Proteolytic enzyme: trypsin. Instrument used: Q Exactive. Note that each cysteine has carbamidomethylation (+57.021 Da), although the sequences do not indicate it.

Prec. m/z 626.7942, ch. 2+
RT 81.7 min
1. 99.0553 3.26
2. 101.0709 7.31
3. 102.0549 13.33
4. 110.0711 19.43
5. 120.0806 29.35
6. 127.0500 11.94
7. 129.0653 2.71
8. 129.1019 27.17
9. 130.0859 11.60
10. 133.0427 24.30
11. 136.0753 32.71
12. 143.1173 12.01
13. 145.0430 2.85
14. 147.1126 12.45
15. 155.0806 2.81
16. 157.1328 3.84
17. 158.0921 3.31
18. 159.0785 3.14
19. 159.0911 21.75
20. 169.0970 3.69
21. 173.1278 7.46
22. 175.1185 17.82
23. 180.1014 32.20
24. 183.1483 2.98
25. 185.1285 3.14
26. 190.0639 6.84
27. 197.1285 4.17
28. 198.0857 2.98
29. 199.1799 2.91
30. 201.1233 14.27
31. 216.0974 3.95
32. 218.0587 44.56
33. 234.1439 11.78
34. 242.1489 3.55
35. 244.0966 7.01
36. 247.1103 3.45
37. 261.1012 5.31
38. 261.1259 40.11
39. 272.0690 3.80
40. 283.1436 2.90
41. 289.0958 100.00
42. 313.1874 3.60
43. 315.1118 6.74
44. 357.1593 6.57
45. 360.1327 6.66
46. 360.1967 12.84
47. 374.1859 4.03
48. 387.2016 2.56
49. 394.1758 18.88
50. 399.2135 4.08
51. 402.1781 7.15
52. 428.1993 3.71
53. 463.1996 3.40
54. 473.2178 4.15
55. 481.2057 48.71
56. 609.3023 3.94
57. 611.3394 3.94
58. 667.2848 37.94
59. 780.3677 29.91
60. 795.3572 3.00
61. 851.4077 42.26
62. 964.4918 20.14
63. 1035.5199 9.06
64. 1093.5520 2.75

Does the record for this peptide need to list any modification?
No modifications to list.

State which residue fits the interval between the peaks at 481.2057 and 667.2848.
The gap equals 186.0791 and corresponds to tryptophan (W), which has a residue mass of 186.0793.

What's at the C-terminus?
Lysine, K.

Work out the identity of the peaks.
147.11 y1 +K, 234.14 y2 +S, 394.18 y3 +C, 481.21 y4 +S, 667.28 y5 +W, 780.37 y6 +L, 851.41 y7 +A, 964.49 y8 +L, 1035.52 y9 +A, 218.06 b2 +CG, 289.10 b3 +A, 402.18 b4 +L, 473.22 b5 +A, 129.10 y1-H2O, 130.09 y1-NH3, 463.20 y4-H2O, 133.04 a1, 190.06 a2, 261.10 a3, 374.19 a4, 101.07 internal GA-CO, 129.07 internal GA, 157.13 internal AL-CO, 185.13 internal AL, 242.15 internal GAL, 313.19 internal GALA, 387.20 internal LWS, 159.09 W immonium

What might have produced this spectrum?
1. CGALALWSCSK 99%

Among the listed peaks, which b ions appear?
b2, b3, b4 and b5.